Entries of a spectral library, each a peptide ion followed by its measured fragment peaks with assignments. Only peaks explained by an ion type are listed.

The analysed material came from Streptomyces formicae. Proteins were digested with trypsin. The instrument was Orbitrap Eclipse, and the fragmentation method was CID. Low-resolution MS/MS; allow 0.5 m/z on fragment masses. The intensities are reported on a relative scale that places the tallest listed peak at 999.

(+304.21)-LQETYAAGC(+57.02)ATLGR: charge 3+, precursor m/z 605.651
232.09 : 304 "y2"
345.14 : 237 "y3"
403.17 : 85 "y8++"
438.70 : 93 "y9++"
446.23 : 352 "y4"
447.17 : 71 "y4 iso1"
470.27 : 274 "b5++"
505.81 : 999 "b6++"
517.30 : 92 "y5"
541.24 : 869 "b7++"
569.80 : 409 "b8++"
649.77 : 115 "b9++"
675.34 : 54 "b3"
677.29 : 217 "y6"
685.24 : 170 "b10++"
716.29 : 81 "y7-H2O"
726.85 : 119 "b11-H2O++"
734.36 : 831 "y7"
735.25 : 209 "y7 iso1"
735.85 : 359 "b11++"
776.46 : 100 "b4"
783.33 : 775 "b12-H2O++"
792.39 : 189 "b12++"
805.41 : 308 "y8"
806.31 : 82 "y8 iso1"
820.90 : 116 "b13++"
876.46 : 228 "y9"
877.47 : 76 "y9 iso1"
939.39 : 83 "b5"
1010.47 : 56 "b6"
ID confidence: 99%

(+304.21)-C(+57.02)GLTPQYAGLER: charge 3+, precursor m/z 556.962
304.15 : 32 "y2"
354.75 : 33 "y6++"
368.66 : 292 "b4++"
467.18 : 999 "y8++"
472.25 : 149 "b6-H2O++"
474.24 : 145 "y4"
517.76 : 103 "y9++"
522.24 : 66 "b2"
545.37 : 151 "y5"
546.30 : 20 "y5 iso1"
550.98 : 221 "p-H2O+++"
553.82 : 22 "b7-H2O++"
562.70 : 26 "b7++"
598.41 : 98 "b8++"
626.71 : 21 "b9++"
635.36 : 114 "b3"
636.30 : 17 "b3 iso1"
708.35 : 101 "y6"
736.37 : 561 "b4"
737.35 : 107 "b4 iso1"
836.46 : 85 "y7"
837.39 : 34 "y7 iso1"
933.43 : 193 "y8"
934.42 : 62 "y8 iso1"
961.51 : 22 "b6"
ID confidence: 99%

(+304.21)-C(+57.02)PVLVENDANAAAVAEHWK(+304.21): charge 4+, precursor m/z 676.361
387.74 : 788 "y3++ or b4++"
451.36 : 665 "y1"
491.28 : 952 "y11+++"
651.81 : 391 "b9++"
661.36 : 999 "b3"
662.41 : 561 "b3 iso1"
736.41 : 456 "y11++"
744.34 : 443 "b11++"
774.44 : 588 "y3 or b4"
793.87 : 303 "y12++"
850.94 : 626 "y13++"
873.42 : 326 "b5"
915.44 : 528 "y14++"
964.91 : 313 "y15++ or b16++"
1197.65 : 597 "y8-H2O"
1198.65 : 247 "y8-H2O iso1"
ID confidence: 99%

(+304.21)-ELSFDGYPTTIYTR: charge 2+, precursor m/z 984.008
434.29 : 149 "b1"
547.26 : 90 "b2"
634.39 : 80 "b3"
781.48 : 46 "b4"
851.48 : 278 "y7"
852.50 : 63 "y7 iso1"
896.48 : 786 "b5"
897.49 : 123 "b5 iso1"
953.46 : 99 "b6"
954.34 : 45 "b6 iso1"
974.94 : 57 "p-H2O++"
1014.51 : 37 "y8"
1071.54 : 999 "y9"
1072.53 : 249 "y9 iso1"
1088.55 : 76 "a7"
1116.55 : 321 "b7"
1117.52 : 70 "b7 iso1"
1186.53 : 113 "y10"
1314.63 : 32 "b9"
1333.60 : 119 "y11"
1334.56 : 40 "y11 iso1"
1397.69 : 47 "b10-H2O"
1420.62 : 207 "y12"
1421.63 : 70 "y12 iso1"
1510.80 : 33 "b11-H2O"
1528.74 : 59 "b11"
1533.73 : 208 "y13"
1534.68 : 96 "y13 iso1"
1792.75 : 31 "b13"
ID confidence: 99%

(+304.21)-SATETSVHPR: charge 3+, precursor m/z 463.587
175.09 : 81 "y1"
254.62 : 73 "y4++"
272.17 : 618 "y2"
298.11 : 199 "y5++"
348.63 : 467 "y6++"
388.68 : 229 "b5-H2O++"
392.26 : 86 "b1"
397.77 : 164 "b5++"
409.21 : 755 "y3"
410.21 : 191 "y3 iso1"
432.15 : 514 "b6-H2O++"
457.62 : 999 "p-H2O+++"
481.72 : 106 "b7-H2O++"
508.37 : 406 "y4"
509.34 : 53 "y4 iso1"
546.33 : 196 "b3-H2O"
559.26 : 506 "b8++"
564.31 : 229 "b3"
595.31 : 515 "y5"
596.38 : 86 "y5 iso1"
693.37 : 658 "b4"
694.40 : 93 "b4 iso1"
696.40 : 404 "y6"
794.46 : 64 "b5"
825.46 : 54 "y7"
863.40 : 100 "b6-H2O"
881.42 : 65 "b6"
962.56 : 46 "b7-H2O"
ID confidence: 99%